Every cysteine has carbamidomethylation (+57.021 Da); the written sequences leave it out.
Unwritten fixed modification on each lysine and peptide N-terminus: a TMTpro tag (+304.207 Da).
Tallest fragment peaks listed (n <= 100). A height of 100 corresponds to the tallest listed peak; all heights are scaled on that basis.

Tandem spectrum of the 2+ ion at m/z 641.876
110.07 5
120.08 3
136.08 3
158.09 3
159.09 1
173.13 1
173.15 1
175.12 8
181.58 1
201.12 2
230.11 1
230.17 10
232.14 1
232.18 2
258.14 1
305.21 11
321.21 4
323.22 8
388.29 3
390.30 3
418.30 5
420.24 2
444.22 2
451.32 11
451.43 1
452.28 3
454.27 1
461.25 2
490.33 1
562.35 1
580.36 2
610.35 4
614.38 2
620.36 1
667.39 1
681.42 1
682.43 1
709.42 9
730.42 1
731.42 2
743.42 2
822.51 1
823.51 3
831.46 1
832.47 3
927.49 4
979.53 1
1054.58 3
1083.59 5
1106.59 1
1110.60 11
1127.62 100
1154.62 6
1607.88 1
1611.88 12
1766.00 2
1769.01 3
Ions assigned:
y1	175.12
y2	232.14
y4	461.25
y7	730.42
y8	831.46
b1	452.28
b3	610.35
b4	709.42
b5	822.51
y1-NH3	158.09
y4-NH3	444.22
a4	681.42
F immonium	120.08
intact tag	305.21
Candidate sequences:
1. FTGVITQGR (0.90)
PTMs: only the fixed ones
Chemical formula: C51[13C]7H96N14[15N]2O16
Monoisotopic mass: 1281.7366 Da
Bond coverage: 7 of 8
Residues the ladder does not order: T6-Q7

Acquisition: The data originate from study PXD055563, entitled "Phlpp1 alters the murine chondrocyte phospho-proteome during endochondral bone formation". Sample organism: Mus musculus. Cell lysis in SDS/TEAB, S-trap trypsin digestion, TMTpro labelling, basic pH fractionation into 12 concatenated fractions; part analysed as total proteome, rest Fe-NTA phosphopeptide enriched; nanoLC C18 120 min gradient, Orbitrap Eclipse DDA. The sample: material: chondrocytes; extract: total protein (unenriched); fraction: 01. Digestion enzyme: trypsin.